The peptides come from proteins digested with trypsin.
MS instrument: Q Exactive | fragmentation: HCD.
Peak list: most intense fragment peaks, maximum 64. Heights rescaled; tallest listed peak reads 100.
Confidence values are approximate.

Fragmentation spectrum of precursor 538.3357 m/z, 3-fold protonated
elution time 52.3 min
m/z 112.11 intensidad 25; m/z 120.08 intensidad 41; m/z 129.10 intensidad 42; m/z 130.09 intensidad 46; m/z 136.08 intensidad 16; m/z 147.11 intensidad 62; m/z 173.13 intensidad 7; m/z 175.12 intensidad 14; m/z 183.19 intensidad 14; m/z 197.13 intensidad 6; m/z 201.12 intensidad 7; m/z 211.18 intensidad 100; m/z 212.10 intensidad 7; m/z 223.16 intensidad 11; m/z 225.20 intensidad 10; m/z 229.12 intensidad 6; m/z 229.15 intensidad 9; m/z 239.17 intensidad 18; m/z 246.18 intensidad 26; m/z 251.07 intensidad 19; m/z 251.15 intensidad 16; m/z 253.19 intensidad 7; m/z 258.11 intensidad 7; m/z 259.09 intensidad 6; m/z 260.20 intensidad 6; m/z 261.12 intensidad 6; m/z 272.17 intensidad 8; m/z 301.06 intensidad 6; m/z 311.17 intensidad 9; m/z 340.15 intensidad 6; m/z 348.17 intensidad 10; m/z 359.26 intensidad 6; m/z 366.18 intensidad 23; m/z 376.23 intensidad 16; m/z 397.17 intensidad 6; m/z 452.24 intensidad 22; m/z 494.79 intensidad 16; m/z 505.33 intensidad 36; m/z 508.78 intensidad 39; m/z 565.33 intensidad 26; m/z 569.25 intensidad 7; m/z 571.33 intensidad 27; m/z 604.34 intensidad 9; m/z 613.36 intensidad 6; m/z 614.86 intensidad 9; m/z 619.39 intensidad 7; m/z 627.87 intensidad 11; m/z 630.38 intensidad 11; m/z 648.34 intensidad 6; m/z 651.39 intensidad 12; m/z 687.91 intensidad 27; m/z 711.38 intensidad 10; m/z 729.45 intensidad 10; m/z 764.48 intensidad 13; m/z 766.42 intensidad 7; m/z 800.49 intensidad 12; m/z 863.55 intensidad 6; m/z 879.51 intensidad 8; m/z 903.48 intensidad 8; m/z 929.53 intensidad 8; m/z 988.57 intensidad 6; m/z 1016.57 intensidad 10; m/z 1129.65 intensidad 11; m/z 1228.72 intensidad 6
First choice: [Delta:H(2)C(2)]-IVHLDVRPANILVK, probability 0.80; or none of these, probability 0.20
Neutral mass: 1611.985 Da
Fragment assignments: a1 = 112.11, y1-H2O = 129.10, y1-NH3 = 130.09, y1 = 147.11, int LD-CO = 201.12, a2 = 211.18, int HL-CO = 223.16, int LD = 229.12, y2-NH3 = 229.15, b2 = 239.17, y2 = 246.18, int HL = 251.15, y3 = 359.26, int HLD = 366.18, b3 = 376.23, y9²⁺ = 505.33, b10²⁺ = 571.33, b5 = 604.34, y11²⁺ = 619.39, b11²⁺ = 627.87, y12²⁺ = 687.91